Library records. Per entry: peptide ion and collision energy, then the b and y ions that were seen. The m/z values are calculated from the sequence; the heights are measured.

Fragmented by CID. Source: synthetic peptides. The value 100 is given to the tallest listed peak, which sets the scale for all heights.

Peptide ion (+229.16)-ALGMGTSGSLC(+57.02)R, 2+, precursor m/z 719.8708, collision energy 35
[301.207,52] <b1>
[335.150,2] <y2>
[414.291,42] <b2>
[448.234,5] <y3>
[471.313,42] <b3>
[513.229,1] <y10^2>
[535.266,5] <y4>
[569.771,1] <y11^2>
[592.287,12] <y5>
[602.353,33] <b4>
[659.375,28] <b5>
[679.319,26] <y6>
[760.422,25] <b6>
[780.367,15] <y7>
[837.388,56] <y8>
[847.455,15] <b7>
[904.476,15] <b8>
[968.429,24] <y9>
[991.508,37] <b9>
[1025.450,100] <y10>
[1104.592,22] <b10>
[1138.534,68] <y11>
[1264.623,20] <b11>

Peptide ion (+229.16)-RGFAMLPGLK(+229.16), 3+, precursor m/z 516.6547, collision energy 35
[295.684,1] <b3^2>
[322.221,56] <y4^2>
[331.203,9] <b4^2>
[376.276,29] <y1>
[378.763,6] <y5^2>
[386.271,2] <b1>
[396.723,41] <b5^2>
[444.283,2] <y6^2>
[453.265,76] <b6^2>
[479.801,5] <y7^2>
[489.360,22] <y2>
[501.791,20] <b7^2>
[530.302,12] <b8^2>
[546.381,44] <y3>
[586.844,10] <b9^2>
[590.361,2] <b3>
[643.434,100] <y4>
[661.398,11] <b4>
[756.518,4] <y5>
[792.439,34] <b5>
[905.523,36] <b6>
[1059.597,1] <b8>

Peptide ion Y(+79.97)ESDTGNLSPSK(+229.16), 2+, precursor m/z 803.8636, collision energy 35
[373.080,2] <b2>
[376.276,7] <y1>
[460.112,2] <b3>
[463.308,2] <y2>
[560.361,100] <y3>
[574.311,2] <y9^2>
[575.138,3] <b4>
[617.827,16] <y10^2>
[647.393,68] <y4>
[676.186,7] <b5>
[682.349,2] <y11^2>
[733.208,4] <b6>
[760.477,18] <y5>
[847.251,5] <b7>
[874.520,5] <y6>
[931.541,12] <y7>
[960.335,31] <b8>
[1032.589,8] <y8>
[1047.367,24] <b9>
[1147.616,2] <y9>
[1231.451,3] <b11>
[1234.648,1] <y10>

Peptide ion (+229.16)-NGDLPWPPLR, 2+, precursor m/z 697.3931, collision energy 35
[344.213,3] <b1>
[385.256,1] <y3>
[401.235,2] <b2>
[482.309,14] <y4>
[516.262,100] <b3>
[629.346,13] <b4>
[668.388,1] <y5>
[726.398,2] <b5>
[765.441,12] <y6>
[878.525,82] <y7>
[912.478,22] <b6>
[1050.573,3] <y9>
[1219.667,4] <b9>

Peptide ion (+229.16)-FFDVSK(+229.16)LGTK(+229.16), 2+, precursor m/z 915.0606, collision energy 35
[376.276,22] <y1>
[377.239,13] <b1>
[477.323,7] <y2>
[502.847,3] <y5^2>
[524.307,9] <b2>
[534.345,28] <y3>
[546.363,7] <y6^2>
[591.850,6] <b6^2>
[595.897,49] <y7^2>
[639.334,100] <b3>
[647.429,22] <y4>
[648.392,14] <b7^2>
[653.411,8] <y8^2>
[676.903,3] <b8^2>
[726.945,10] <y9^2>
[727.426,18] <b9^2>
[738.402,14] <b4>
[825.434,10] <b5>
[1004.687,11] <y5>
[1091.719,30] <y6>
[1182.692,18] <b6>
[1190.787,70] <y7>
[1295.776,21] <b7>
[1305.814,11] <y8>
[1352.798,7] <b8>
[1452.883,14] <y9>
[1453.846,18] <b9>

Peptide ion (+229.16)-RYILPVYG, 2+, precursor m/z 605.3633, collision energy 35
[239.103,17] <y2>
[386.271,3] <b1>
[388.255,15] <b4^2>
[435.224,13] <y4>
[436.781,51] <b5^2>
[486.316,100] <b6^2>
[548.308,12] <y5>
[549.335,8] <b2>
[567.847,94] <b7^2>
[661.392,2] <y6>
[662.419,10] <b3>
[775.503,42] <b4>
[971.624,49] <b6>

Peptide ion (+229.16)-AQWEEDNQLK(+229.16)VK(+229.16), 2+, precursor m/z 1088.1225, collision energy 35
[376.276,17] <y1>
[429.266,16] <b2>
[475.344,15] <y2>
[594.397,19] <y6^2>
[615.345,11] <b3>
[651.911,4] <y7^2>
[716.432,11] <y8^2>
[744.388,24] <b4>
[780.953,3] <y9^2>
[832.602,31] <y3>
[850.954,57] <b10^2>
[873.430,24] <b5>
[900.488,33] <b11^2>
[938.022,9] <y11^2>
[945.686,18] <y4>
[988.457,100] <b6>
[1073.745,4] <y5>
[1102.500,8] <b7>
[1187.788,85] <y6>
[1230.559,16] <b8>
[1302.815,19] <y7>
[1343.643,16] <b9>
[1431.857,16] <y8>
[1560.900,10] <y9>
[1700.901,16] <b10>
[1746.979,8] <y10>
[1799.969,13] <b11>
[1875.038,3] <y11>

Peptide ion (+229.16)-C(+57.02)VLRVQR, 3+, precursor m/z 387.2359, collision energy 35
[175.119,35] <y1>
[201.627,8] <y3^2>
[279.677,13] <y4^2>
[303.178,20] <y2>
[336.219,7] <y5^2>
[379.731,42] <b4^2>
[390.201,18] <b1>
[402.246,42] <y3>
[429.265,21] <b5^2>
[489.269,67] <b2>
[493.294,100] <b6^2>
[558.347,1] <y4>
[602.353,13] <b3>
[758.454,1] <b4>
[857.523,1] <b5>

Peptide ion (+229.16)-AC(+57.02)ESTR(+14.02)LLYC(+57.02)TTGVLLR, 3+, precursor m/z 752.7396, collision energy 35
[288.203,3] <y2>
[301.207,9] <b1>
[380.240,3] <y7^2>
[401.287,6] <y3>
[460.255,3] <y8^2>
[461.238,11] <b2>
[474.742,15] <b6^2>
[500.355,5] <y4>
[531.284,6] <b7^2>
[541.787,3] <y9^2>
[557.377,18] <y5>
[587.826,20] <b8^2>
[590.281,39] <b3>
[598.329,3] <y10^2>
[654.871,3] <y11^2>
[658.425,22] <y6>
[669.358,13] <b9^2>
[677.313,13] <b4>
[739.929,6] <y12^2>
[759.472,19] <y7>
[778.360,16] <b5>
[790.453,10] <y13^2>
[799.897,5] <b11^2>
[833.969,63] <y14^2>
[850.421,16] <b12^2>
[878.932,96] <b13^2>
[898.490,10] <y15^2>
[919.503,42] <y8>
[928.466,100] <b14^2>
[948.477,2] <b6>
[978.506,36] <y16^2>
[985.008,78] <b15^2>
[1041.550,46] <b16^2>
[1061.561,2] <b7>
[1082.566,36] <y9>
[1174.645,2] <b8>
[1195.650,17] <y10>
[1308.734,11] <y11>
[1337.708,2] <b9>

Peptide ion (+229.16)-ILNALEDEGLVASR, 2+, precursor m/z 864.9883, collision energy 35
[262.151,1] <y2>
[333.188,2] <y3>
[343.254,24] <b1>
[432.257,4] <y4>
[456.338,18] <b2>
[544.783,2] <y10^2>
[545.341,3] <y5>
[570.381,24] <b3>
[602.362,37] <y6>
[641.418,27] <b4>
[731.405,100] <y7>
[754.502,27] <b5>
[846.432,26] <y8>
[883.545,20] <b6>
[975.474,17] <y9>
[998.572,92] <b7>
[1088.558,18] <y10>
[1127.615,18] <b8>
[1159.595,21] <y11>
[1184.636,15] <b9>
[1273.638,24] <y12>
[1297.720,13] <b10>
[1386.722,41] <y13>
[1396.788,11] <b11>
[1467.826,4] <b12>
[1554.858,5] <b13>

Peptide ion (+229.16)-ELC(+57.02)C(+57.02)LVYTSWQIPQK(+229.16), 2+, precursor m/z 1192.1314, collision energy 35
[359.213,4] <b1>
[376.276,72] <y1>
[472.297,42] <b2>
[504.334,4] <y2>
[558.324,2] <y7^2>
[601.387,100] <y3>
[632.328,4] <b3>
[690.380,6] <y9^2>
[714.471,17] <y4>
[792.358,11] <b4>
[842.530,6] <y5>
[905.442,22] <b5>
[956.487,1] <y13^2>
[1004.511,44] <b6>
[1013.029,2] <y14^2>
[1028.609,12] <y6>
[1115.641,16] <y7>
[1167.574,29] <b7>
[1216.689,10] <y8>
[1268.622,16] <b8>
[1355.654,9] <b9>
[1379.752,19] <y9>
[1478.820,5] <y10>
[1541.733,2] <b10>
[1591.905,1] <y11>
[1669.792,35] <b11>
[1751.935,4] <y12>
[1782.876,44] <b12>
[1879.928,2] <b13>
[1911.966,1] <y13>

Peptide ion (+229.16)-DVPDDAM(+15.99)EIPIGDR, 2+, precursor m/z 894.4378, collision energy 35
[345.197,32] <b1>
[347.167,1] <y3>
[444.266,34] <b2>
[541.318,2] <b3>
[557.304,30] <y5>
[656.345,50] <b4>
[670.388,30] <y6>
[672.809,2] <y12^2>
[722.343,2] <y13^2>
[771.372,100] <b5>
[799.431,5] <y7>
[842.409,6] <b6>
[946.466,3] <y8>
[989.445,3] <b7>
[1017.503,68] <y9>
[1118.487,21] <b8>
[1132.530,34] <y10>
[1231.571,35] <b9>
[1247.557,2] <y11>
[1344.610,45] <y12>
[1441.708,3] <b11>
[1443.678,14] <y13>
[1613.757,16] <b13>

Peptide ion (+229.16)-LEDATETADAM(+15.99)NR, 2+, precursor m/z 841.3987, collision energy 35
[289.162,2] <y2>
[343.254,10] <b1>
[436.197,2] <y3>
[462.198,2] <y8^2>
[472.297,12] <b2>
[507.234,38] <y4>
[512.722,2] <y9^2>
[548.240,1] <y10^2>
[587.324,86] <b3>
[605.754,2] <y11^2>
[622.261,6] <y5>
[658.361,18] <b4>
[670.275,7] <y12^2>
[693.298,10] <y6>
[759.409,24] <b5>
[794.346,14] <y7>
[888.451,21] <b6>
[923.389,5] <y8>
[989.499,10] <b7>
[1024.436,12] <y9>
[1060.536,9] <b8>
[1095.474,42] <y10>
[1175.563,100] <b9>
[1210.500,9] <y11>
[1246.600,5] <b10>
[1339.543,8] <y12>
[1393.635,3] <b11>
[1507.678,5] <b12>